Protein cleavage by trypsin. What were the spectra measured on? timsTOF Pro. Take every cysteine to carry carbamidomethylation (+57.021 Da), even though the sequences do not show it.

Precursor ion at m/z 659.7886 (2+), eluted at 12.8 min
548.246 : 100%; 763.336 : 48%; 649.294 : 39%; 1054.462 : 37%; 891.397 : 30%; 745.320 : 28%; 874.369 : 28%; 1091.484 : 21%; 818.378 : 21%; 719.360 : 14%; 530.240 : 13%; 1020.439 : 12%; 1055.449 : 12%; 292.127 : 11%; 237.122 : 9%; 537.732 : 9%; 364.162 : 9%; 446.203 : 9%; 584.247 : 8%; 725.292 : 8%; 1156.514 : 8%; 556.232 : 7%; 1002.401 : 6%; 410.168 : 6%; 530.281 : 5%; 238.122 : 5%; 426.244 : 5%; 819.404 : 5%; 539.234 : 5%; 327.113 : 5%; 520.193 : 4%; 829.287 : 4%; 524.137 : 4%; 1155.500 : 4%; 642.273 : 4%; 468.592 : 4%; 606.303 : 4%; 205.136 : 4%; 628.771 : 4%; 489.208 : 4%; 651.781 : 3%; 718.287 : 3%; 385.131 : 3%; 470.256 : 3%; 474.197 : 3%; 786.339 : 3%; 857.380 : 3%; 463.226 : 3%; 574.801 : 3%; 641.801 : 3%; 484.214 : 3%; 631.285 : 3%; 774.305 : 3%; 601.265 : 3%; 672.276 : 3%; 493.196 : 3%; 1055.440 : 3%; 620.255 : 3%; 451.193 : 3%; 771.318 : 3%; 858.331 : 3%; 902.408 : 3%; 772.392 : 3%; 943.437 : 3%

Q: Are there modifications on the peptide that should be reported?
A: None to report.

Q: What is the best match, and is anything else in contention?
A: YTYQNTPSCGK
P(correct): 99%

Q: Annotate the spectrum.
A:
a2: 237.12
int YQ: 292.13
y3: 364.16
b3-H2O: 410.17
y8^2: 446.20
y4: 451.19
y5-H2O: 530.24
y5: 548.25
b4: 556.23
y6-H2O: 631.29
y6: 649.29
y7-H2O: 745.32
y7: 763.34
b6: 771.32
y8-NH3: 874.37
y8: 891.40
y9: 1054.46
y10: 1155.50

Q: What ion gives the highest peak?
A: m/z 548.246 is y5: the last 5 residues (PSCGK), charge 1+.